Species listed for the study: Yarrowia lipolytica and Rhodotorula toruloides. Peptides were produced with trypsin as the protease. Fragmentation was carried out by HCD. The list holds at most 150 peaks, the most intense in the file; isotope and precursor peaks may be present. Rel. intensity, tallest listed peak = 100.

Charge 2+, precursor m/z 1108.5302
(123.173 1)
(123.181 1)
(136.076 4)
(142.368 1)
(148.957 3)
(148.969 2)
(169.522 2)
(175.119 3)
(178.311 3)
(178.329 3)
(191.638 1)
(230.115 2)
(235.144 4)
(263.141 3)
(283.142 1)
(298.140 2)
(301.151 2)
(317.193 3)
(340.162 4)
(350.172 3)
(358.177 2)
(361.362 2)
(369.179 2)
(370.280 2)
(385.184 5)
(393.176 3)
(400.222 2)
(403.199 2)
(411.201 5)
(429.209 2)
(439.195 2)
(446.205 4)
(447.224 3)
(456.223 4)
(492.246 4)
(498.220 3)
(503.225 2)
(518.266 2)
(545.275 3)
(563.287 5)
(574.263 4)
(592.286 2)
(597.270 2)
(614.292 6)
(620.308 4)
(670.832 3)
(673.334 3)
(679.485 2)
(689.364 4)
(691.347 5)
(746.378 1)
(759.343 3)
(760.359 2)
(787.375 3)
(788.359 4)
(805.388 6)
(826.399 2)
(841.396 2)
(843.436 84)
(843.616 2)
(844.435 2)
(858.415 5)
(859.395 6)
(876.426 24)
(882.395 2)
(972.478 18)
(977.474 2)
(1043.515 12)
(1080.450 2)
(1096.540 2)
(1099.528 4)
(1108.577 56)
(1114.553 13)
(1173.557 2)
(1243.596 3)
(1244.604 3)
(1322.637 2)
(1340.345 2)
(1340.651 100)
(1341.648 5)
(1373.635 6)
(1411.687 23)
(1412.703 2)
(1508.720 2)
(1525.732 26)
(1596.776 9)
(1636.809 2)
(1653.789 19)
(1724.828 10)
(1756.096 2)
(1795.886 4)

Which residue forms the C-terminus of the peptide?
Arginine (R).

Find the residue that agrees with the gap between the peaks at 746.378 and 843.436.
Between the peaks lies a gap of 97.058, matching proline (P), for which the residue mass is 97.053.

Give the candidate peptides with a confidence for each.
YVSAAAGANAPEAAEPGPSSTAAR (0.99)

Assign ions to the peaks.
175.119 y1, 317.193 y3, 689.364 y7, 746.378 y8, 843.436 y9, 972.478 y10, 1043.515 y11, 1114.553 y12, 1243.596 y13, 1340.651 y14, 670.832 y14 2+, 1411.687 y15, 1525.732 y16, 1596.776 y17, 1653.789 y18, 1724.828 y19, 977.474 y22 2+, 263.141 b2, 350.172 b3, 492.246 b5, 563.287 b6, 620.308 b7, 691.347 b8, 805.388 b9, 876.426 b10, 1173.557 b13, 1244.604 b14, 1373.635 b15, 1096.540 y12-H2O, 1322.637 y14-H2O, 1508.720 y16-NH3, 403.199 b4-H2O, 545.275 b6-H2O, 673.334 b8-H2O, 787.375 b9-H2O, 788.359 b9-NH3, 858.415 b10-H2O, 859.395 b10-NH3, 235.144 a2, 1099.528 p-H2O 2+, 230.115 internal SAA, 283.142 internal NAP, 298.140 internal APE, 301.151 internal SAAA, 369.179 internal APEA, 498.220 internal PEAAE, 136.076 Y immonium, 844.435 y9 M+1, 1341.648 y14 M+1, 1412.703 y15 M+1

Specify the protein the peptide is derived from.
BY PROTMAP: gi|647397374|emb|CDR40350.1| RHTO0S05e02102g1_1 [Rhodosporidium toruloides] (FGENESH: predicted gene_6.453, A0A0K3CGJ1, Rhodotorula toruloides), residues 1116 to 1139; the same sequence is also encoded elsewhere (other genes: 1).

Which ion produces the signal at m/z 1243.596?
The identity of the m/z 1243.596 peak is y13: the last 13 residues (EAAEPGPSSTAAR), charge 1+.